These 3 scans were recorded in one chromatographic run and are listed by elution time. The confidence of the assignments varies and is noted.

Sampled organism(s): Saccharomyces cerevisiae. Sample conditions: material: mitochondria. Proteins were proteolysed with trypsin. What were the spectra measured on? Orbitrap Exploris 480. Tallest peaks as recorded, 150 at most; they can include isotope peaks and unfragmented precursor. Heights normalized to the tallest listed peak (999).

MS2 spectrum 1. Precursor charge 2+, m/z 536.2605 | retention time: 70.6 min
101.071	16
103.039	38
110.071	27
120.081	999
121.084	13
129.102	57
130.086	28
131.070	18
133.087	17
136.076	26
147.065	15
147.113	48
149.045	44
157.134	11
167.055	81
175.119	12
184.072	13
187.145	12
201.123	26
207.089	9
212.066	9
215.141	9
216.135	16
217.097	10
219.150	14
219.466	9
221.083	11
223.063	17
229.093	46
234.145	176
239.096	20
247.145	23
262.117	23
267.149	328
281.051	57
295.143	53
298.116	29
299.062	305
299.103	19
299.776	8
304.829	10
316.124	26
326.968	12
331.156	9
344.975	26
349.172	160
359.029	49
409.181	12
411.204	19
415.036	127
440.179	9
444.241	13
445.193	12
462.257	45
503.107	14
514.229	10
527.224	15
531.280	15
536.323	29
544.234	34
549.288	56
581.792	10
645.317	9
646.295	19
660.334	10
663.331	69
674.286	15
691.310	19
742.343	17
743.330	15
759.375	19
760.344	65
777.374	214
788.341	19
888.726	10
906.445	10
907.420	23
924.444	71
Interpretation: FFNNSLN[Deamidated]SK
Conf.: 0.99
Interpreted peaks:
- 120.081: F immonium
- 121.084: F immonium 13C
- 129.102: y1-H2O
- 130.086: y1-NH3
- 147.113: y1
- 201.123: SL internal
- 216.135: y2-H2O
- 229.093: NN internal
- 234.145: y2
- 262.117: FN internal
- 267.149: a2
- 295.143: b2
- 298.116: NNS-H2O internal
- 316.124: NNS internal
- 349.172: y3
- 444.241: y4-H2O
- 462.257: y4
- 531.280: y5-H2O
- 549.288: y5
- 645.317: y6-H2O
- 663.331: y6
- 760.344: y7-NH3
- 777.374: y7
- 907.420: y8-NH3
- 924.444: y8

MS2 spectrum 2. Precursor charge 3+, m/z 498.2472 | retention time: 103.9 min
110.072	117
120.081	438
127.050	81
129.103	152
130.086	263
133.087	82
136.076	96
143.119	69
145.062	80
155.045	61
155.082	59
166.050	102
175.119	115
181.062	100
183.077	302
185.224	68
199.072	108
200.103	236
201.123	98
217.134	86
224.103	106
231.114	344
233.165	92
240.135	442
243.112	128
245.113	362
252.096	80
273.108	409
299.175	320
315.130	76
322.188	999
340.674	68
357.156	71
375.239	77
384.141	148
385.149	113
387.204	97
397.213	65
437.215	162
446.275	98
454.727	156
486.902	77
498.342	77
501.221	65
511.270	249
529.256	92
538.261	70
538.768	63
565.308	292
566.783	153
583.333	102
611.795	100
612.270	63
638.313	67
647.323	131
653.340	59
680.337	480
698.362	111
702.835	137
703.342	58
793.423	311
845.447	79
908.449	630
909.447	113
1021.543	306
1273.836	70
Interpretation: none found

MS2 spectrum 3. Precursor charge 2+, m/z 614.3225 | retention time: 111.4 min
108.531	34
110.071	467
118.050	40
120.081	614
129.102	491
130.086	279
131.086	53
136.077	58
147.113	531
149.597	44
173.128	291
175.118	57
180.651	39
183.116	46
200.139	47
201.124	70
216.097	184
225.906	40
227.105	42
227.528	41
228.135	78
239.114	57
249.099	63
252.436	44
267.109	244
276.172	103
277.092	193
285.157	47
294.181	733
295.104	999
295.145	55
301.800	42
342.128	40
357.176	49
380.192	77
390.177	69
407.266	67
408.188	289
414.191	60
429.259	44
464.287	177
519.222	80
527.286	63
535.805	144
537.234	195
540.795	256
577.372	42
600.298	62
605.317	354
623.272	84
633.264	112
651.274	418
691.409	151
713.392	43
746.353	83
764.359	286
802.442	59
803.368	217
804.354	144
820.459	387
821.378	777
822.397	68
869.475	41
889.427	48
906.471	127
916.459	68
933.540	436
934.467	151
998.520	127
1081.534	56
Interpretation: [Formyl]-EHLENLGIFK
Conf.: 0.85
Interpreted peaks:
- 110.071: H immonium
- 120.081: F immonium
- 129.102: y1-H2O
- 130.086: y1-NH3
- 147.113: y1
- 200.139: NL-CO internal
- 228.135: NL internal
- 267.109: a2
- 276.172: y2-H2O
- 277.092: b2-H2O
- 285.157: NLG internal
- 294.181: y2
- 295.104: b2
- 357.176: LEN internal
- 380.192: a3
- 390.177: b3-H2O
- 407.266: y3
- 408.188: b3
- 464.287: y4
- 519.222: b4-H2O
- 527.286: y9-NH3 2+
- 535.805: y9 2+
- 537.234: b4
- 577.372: y5
- 605.317: precursor-H2O 2+
- 633.264: b5-H2O
- 651.274: b5
- 691.409: y6
- 746.353: b6-H2O
- 764.359: b6
- 802.442: y7-H2O
- 803.368: b7-H2O
- 804.354: b7-NH3
- 820.459: y7
- 821.378: b7
- 906.471: a8
- 916.459: b8-H2O
- 933.540: y8
- 934.467: b8
- 1081.534: b9